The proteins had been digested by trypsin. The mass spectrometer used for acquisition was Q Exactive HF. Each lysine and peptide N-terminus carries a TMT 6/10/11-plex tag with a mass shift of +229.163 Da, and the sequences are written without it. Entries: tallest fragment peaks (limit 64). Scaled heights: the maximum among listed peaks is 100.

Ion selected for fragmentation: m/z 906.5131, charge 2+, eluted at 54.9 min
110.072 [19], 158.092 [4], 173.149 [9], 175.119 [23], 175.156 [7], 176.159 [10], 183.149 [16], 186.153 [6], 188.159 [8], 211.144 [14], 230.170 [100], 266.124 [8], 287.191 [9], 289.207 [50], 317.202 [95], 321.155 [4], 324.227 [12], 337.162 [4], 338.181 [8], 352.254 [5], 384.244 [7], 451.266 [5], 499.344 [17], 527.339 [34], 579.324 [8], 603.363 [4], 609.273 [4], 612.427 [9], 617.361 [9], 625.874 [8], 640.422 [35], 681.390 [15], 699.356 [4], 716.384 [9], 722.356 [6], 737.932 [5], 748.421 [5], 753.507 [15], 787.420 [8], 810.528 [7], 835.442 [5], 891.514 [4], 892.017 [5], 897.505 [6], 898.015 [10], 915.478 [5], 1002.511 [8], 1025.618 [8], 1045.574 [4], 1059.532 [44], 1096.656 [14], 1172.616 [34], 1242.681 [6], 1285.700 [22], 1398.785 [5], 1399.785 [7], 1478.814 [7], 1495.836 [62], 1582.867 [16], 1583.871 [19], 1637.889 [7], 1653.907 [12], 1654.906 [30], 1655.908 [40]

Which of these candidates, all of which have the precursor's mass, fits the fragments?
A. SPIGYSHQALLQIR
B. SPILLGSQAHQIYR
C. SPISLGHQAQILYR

Candidate B: SPILLGSQAHQIYR.

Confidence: 99%
Marked peaks:
110.072: imm(H)
158.092: y1-NH3
175.119: y1
183.149: PI-CO internal
211.144: PI internal
230.170: cleaved tag
266.124: HQ internal
289.207: a1
317.202: b1
321.155: y2-NH3
324.227: PIL internal
337.162: QAH internal
338.181: y2
451.266: y3
499.344: a3
527.339: b3
579.324: y4
612.427: a4
617.361: b10(2+)
640.422: b4
681.390: b11(2+)
699.356: y5-NH3
716.384: y5
737.932: b12(2+)
748.421: y13(2+)
753.507: b5
787.420: y6
810.528: b6
915.478: y7
1002.511: y8
1025.618: b8
1059.532: y9
1096.656: b9
1172.616: y10
1285.700: y11
1398.785: y12
1399.785: y12 M+1
1478.814: y13-NH3
1495.836: y13